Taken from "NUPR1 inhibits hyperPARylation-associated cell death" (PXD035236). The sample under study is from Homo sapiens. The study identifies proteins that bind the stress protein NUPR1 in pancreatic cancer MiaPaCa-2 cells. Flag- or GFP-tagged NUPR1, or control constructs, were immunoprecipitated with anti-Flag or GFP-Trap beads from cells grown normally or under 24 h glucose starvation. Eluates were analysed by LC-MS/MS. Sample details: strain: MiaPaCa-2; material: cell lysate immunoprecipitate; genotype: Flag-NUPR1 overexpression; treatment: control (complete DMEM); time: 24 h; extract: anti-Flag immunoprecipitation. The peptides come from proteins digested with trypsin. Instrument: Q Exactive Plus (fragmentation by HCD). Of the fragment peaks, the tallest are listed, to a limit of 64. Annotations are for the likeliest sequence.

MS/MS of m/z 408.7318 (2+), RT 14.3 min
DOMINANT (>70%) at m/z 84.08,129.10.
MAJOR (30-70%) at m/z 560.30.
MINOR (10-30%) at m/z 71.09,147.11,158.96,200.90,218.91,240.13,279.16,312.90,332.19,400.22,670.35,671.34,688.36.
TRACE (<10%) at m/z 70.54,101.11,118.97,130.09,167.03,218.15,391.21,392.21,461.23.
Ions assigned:
mz,ion
147.11,y1 +K
218.15,y2 +A
332.19,y3 +N
461.23,y4 +E
560.30,y5 +V
688.36,y6 +Q
670.35,b6
129.10,y1-H2O
130.09,y1-NH3
671.34,y6-NH3
240.13,b2-NH3
101.11,a1
400.22,parent-NH3++
84.08,K-NH3 immonium
Suggested sequence: KQVENAK
Match confidence: 0.99
Calculated mass: 815.4501 Da
Error: -1.3 ppm
Intensity explained: 76%
Backbone bonds with an ion: 6 of 6
Taxon: Homo sapiens
Neutral mass: 815.449 Da